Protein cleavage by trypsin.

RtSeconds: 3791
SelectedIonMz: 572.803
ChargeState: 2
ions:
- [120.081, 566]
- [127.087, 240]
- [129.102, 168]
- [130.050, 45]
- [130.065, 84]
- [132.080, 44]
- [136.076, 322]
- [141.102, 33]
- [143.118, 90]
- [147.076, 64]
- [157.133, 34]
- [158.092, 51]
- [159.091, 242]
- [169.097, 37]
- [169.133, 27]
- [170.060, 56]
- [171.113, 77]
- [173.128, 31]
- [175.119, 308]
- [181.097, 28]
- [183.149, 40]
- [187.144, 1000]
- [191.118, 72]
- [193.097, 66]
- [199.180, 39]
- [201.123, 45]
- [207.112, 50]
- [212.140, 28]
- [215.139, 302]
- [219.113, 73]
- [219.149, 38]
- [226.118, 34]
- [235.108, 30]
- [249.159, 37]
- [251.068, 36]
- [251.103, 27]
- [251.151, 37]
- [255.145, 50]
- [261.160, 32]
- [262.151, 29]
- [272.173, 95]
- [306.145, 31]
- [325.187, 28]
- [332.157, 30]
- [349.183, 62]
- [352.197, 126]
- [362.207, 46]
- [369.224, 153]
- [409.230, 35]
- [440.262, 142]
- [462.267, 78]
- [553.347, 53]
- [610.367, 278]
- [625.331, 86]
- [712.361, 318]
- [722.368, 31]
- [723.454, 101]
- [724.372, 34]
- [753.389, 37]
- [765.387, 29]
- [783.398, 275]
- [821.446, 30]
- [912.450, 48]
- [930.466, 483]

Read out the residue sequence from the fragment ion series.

The precursor ion (m/z 572.803, charge 2+) has a neutral mass of 1143.591 Da.

y series (read from the C-terminus; start 19.018, water plus a proton):
y1 175.119: +156.101 = R
y2 262.151: +87.032 = S
y3 349.183: +87.032 = S
y4 462.267: +113.084 = L/I
y5 625.331: +163.064 = Y
y6 712.361: +87.030 = S
y7 783.398: +71.037 = A
y8 930.466: +147.068 = F
Step from the final y ion to the whole peptide (MH+): 214.13 = perhaps L/I + T (order unknown)

b ions in order from the N-terminus, measured from a proton (1.007):
b2 215.139: +214.132 = perhaps L/I + T (order unknown)
b3 362.207: +147.068 = F

That gives (214.132 Da)FASYLSSR; these steps do not settle the rest. Mass does not tell L from I, so L stands for either.

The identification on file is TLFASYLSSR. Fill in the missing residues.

The gap of 214.132 is TL, calculated 214.132.
The whole peptide comes to 1143.592 Da, against 1143.591 measured.

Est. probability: 99%
Annotation: 175.119 = y1 | 262.151 = y2 | 349.183 = y3 | 462.267 = y4 | 625.331 = y5 | 712.361 = y6 | 783.398 = y7 | 930.466 = y8 | 215.139 = b2 | 362.207 = b3 | 158.092 = y1-NH3 | 332.157 = y3-NH3 | 765.387 = y7-H2O | 912.450 = y8-H2O | 187.144 = a2 | 173.128 = internal-LS-CO | 191.118 = internal-FA-CO | 201.123 = internal-LS | 219.113 = internal-FA | 251.103 = internal-SY | 261.160 = internal-LF | 306.145 = internal-FAS | 120.081 = Imm-F | 136.076 = Imm-Y